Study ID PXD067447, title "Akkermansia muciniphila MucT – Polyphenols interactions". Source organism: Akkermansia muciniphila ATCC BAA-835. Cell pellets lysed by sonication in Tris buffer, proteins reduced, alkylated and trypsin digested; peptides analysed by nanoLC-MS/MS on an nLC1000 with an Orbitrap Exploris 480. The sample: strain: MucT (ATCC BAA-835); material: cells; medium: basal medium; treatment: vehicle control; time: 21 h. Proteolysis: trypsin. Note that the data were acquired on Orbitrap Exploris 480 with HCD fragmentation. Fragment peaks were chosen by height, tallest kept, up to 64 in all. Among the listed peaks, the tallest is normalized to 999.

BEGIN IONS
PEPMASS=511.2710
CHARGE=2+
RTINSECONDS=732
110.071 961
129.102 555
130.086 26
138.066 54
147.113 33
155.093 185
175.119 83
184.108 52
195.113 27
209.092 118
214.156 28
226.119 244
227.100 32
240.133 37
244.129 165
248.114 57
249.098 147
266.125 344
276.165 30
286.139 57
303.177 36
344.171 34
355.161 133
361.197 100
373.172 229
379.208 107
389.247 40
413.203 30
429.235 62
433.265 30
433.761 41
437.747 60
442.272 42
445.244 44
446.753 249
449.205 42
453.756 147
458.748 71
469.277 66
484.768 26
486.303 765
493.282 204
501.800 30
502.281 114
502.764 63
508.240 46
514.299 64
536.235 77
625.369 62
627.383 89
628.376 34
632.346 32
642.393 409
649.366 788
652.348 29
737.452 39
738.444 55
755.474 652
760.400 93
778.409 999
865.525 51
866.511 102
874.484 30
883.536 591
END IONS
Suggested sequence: DKEYPLTR
ID confidence: 99%
Next best: -
PTMs: none | Theoretical neutral mass: 1020.5240 Da | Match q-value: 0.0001 | From protein: DNA topoisomerase (ATP-hydrolyzing) (Amuc_0128, B2ULS8) | Species: Akkermansia muciniphila | Measured neutral mass: 1020.527 Da
Fragment ions: 175.12: y1; 276.17: y2; 389.25: y3; 486.30: y4; 649.37: y5; 778.41: y6; 453.76: y7 2+; 244.13: b2; 373.17: b3; 536.24: b4; 469.28: y4-NH3; 632.35: y5-NH3; 760.40: y6-H2O; 445.24: y7-NH3 2+; 226.12: b2-H2O; 227.10: b2-NH3; 355.16: b3-H2O; 508.24: a4